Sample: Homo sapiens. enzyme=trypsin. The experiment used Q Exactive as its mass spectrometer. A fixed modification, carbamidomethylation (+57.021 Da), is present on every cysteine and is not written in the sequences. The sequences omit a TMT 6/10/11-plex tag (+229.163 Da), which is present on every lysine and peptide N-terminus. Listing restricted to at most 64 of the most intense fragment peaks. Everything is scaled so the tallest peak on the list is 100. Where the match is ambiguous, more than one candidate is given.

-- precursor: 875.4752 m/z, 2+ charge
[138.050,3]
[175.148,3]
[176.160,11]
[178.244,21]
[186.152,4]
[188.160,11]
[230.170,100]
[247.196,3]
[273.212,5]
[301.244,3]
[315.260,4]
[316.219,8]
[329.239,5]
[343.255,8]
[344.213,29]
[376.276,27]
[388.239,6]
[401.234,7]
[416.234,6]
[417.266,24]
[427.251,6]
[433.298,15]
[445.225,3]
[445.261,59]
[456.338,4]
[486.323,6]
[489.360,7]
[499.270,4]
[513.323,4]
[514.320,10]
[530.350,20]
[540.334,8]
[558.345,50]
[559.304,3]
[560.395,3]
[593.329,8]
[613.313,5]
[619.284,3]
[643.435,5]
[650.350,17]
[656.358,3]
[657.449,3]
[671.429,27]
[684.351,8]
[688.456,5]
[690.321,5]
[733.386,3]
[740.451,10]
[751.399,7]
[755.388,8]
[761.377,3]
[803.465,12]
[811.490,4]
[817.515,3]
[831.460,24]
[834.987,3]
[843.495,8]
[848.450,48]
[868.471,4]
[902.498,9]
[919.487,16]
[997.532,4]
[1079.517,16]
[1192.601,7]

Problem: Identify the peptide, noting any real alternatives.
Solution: NTIICAPTGCGK
Confidence: 99%

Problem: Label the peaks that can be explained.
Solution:
230.170,whole tag
316.219,a1
344.213,b1
376.276,y1
417.266,a2
427.251,b2-H2O
433.298,y2
445.261,b2
530.350,a3
540.334,b3-H2O
558.345,b3
593.329,y3
643.435,a4
650.350,y4
671.429,b4
733.386,y5-H2O
751.399,y5
803.465,a5
831.460,b5
848.450,y6
902.498,b6
919.487,y7
1079.517,y8
1192.601,y9

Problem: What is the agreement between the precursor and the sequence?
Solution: Calc. m/z 875.4732, error +2.3 ppm.